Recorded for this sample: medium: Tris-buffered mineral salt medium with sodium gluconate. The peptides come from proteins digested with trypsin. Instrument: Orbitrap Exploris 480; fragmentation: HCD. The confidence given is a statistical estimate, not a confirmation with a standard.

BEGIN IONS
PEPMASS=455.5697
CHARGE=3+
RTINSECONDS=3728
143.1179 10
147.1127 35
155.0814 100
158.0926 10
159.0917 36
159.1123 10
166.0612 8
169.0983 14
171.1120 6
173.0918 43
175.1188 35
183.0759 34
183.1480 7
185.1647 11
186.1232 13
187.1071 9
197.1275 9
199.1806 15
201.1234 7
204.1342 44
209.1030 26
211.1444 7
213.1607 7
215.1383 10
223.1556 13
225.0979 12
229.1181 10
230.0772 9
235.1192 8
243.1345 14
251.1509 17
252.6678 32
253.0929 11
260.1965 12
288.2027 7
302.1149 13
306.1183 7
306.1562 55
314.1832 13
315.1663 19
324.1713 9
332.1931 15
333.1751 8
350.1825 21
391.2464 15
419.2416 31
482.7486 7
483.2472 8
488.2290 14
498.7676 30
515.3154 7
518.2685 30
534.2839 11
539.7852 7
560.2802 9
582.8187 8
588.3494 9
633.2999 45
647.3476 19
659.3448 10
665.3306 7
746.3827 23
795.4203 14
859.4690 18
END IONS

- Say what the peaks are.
  int. PAH 306.1562 | y5 633.2999 | y2 204.1342 | a2 173.0918 | W immonium 159.0917 | y1 147.1127 | b2-H2O 183.0759 | int. PAHL 419.2416 | y8++ 498.7676 | y4 518.2685 | y6 746.3827 | y3-NH3 315.1663 | int. PAHLID 647.3476 | y7 859.4690 | y3 332.1931 | b5-H2O 488.2290 | y3-H2O 314.1832 | y2-H2O 186.1232 | y9++ 534.2839 | y2-NH3 187.1071

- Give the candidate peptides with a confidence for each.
  EAPAHLIDWQGK, probability 99%

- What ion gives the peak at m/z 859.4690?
  The ion y7 gives the peak at m/z 859.4690; it corresponds to the last 7 residues (LIDWQGK), charge 1+.

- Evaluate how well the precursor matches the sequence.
  The theoretical m/z is 455.5701, which gives an error of -0.9 ppm.